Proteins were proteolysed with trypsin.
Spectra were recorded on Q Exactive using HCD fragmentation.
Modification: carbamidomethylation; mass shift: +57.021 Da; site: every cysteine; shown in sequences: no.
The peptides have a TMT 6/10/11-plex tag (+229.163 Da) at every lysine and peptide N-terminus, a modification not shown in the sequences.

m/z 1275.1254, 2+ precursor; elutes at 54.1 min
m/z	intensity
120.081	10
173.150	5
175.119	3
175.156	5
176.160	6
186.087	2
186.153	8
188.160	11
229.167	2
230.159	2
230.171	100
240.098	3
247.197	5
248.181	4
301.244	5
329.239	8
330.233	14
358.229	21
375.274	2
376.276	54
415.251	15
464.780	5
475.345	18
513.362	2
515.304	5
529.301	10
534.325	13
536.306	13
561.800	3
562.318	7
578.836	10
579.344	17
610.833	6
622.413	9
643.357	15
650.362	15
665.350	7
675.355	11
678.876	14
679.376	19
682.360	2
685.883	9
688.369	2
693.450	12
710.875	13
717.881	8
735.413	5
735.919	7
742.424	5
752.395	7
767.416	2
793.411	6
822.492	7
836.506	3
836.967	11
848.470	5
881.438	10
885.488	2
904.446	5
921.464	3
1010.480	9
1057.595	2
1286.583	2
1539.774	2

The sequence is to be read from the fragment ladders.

Precursor neutral mass is 2548.236 Da (m/z 1275.1254, charge state 2+).

The y ions, taken from the C-terminus, build up from water plus a proton (19.018):
y1 376.276: +357.258 = K(+229.16)
y2 536.306: +160.030 = C(+57.02)
y3 665.350: +129.044 = E
y4 793.411: +128.061 = Q
y5 921.464: +128.053 = Q
y 1539.774: +618.310 = an unresolved gap
Intact peptide (MH+) less the final y ion: 1009.47 = an unresolved gap

Reading the b ions from the N-terminus, with a proton (1.007) as the start:
b1 358.229: +357.222 = Q with the terminal +229.16
b2 415.251: +57.022 = G
b3 562.318: +147.067 = F
b4 752.395: +190.077 = W(+3.99)
b5 881.438: +129.043 = E
b6 1010.480: +129.042 = E
b8 1286.583: +276.103 = a gap, perhaps E + F

The complement of y 921.464 lies 342.20 from b 1286.583: an unresolved gap

That gives QGFW[Trp->Kynurenin]EE[gap 276.103][gap 342.20]QQECK; these steps do not settle the rest.

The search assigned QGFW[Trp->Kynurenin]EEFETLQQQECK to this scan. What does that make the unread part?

276.103: FE, 276.111 by calculation
342.20: TLQ, 342.190 by calculation
Its calculated mass is 2548.231 Da, and the precursor gives 2548.236.

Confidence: 0.90
Marked peaks:
120.081 imm F
230.171 whole tag
330.233 a1
358.229 b1
376.276 y1
415.251 b2
534.325 a3
536.306 y2
562.318 b3
665.350 y3
752.395 b4
793.411 y4
881.438 b5
904.446 y5-17
921.464 y5
1010.480 b6
1286.583 b8
1539.774 y10